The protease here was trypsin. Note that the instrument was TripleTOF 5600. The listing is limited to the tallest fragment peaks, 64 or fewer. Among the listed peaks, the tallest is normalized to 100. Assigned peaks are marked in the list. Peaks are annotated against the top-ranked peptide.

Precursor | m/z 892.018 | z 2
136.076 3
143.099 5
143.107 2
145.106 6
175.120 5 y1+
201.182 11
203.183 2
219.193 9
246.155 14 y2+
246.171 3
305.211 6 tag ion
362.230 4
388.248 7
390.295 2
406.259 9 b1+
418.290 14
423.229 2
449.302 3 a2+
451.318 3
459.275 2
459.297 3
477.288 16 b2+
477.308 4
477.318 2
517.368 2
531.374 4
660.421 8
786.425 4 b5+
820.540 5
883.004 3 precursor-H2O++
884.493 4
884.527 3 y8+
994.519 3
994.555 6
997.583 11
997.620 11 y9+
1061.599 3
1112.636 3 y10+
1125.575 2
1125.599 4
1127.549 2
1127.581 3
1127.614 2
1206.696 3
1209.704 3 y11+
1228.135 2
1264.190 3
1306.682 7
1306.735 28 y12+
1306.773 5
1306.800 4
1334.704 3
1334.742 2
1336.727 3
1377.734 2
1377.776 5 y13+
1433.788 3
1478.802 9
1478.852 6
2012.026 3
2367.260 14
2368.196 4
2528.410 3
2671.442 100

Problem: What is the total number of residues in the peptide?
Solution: Residue count: 14.

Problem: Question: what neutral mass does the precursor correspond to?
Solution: The neutral mass is 1782.021 Da, from (m/z − 1.00728) × 2.

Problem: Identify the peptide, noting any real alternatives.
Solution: [iTRAQ8plex]-TAPPDLPSLLLDAR
Probability: 99%
Likely co-fragmented peptide: [iTRAQ8plex]-LLEYGNMLVQEQENVK[iTRAQ8plex]R/3 at m/z 891.16, with b3+ 660.421, b6+ 994.555, b7+ 1125.599, y8+ 1334.742